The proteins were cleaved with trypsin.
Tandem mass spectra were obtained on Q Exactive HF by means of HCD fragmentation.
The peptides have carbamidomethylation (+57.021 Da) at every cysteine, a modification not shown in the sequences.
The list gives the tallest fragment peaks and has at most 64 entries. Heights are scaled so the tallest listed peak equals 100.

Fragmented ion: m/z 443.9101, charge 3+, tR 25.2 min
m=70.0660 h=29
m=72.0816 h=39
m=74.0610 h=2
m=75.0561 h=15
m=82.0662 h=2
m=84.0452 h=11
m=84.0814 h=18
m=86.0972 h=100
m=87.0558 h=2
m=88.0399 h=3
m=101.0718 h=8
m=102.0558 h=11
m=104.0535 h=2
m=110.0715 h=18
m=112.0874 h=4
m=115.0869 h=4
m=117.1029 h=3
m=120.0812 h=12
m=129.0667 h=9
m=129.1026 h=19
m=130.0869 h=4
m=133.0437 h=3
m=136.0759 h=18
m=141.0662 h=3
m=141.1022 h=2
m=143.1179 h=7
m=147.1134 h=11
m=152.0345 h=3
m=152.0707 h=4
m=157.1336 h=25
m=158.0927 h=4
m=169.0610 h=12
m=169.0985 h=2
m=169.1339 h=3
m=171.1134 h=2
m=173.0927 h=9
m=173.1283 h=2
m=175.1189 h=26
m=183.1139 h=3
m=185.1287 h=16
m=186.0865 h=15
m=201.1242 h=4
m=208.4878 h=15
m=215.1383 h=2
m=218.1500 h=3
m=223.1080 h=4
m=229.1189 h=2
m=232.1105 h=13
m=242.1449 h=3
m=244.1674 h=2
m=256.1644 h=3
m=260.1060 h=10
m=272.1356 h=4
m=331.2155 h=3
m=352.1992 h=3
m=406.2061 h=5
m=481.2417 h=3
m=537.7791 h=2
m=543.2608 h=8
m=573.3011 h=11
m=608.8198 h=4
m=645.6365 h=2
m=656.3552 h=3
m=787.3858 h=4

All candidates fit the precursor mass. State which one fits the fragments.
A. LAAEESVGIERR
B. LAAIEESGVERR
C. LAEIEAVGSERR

B; LAAIEESGVERR.

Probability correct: 0.99
Ions assigned:
72.0816 → imm(V)
84.0452 → imm(E-H2O)
86.0972 → imm(L/I)
102.0558 → imm(E)
112.0874 → imm(R-NH3)
157.1336 → a2
158.0927 → y1-NH3
175.1189 → y1
185.1287 → b2
256.1644 → b3
331.2155 → y2
352.1992 → y6++
481.2417 → y8++
537.7791 → y9++
573.3011 → y10++
608.8198 → y11++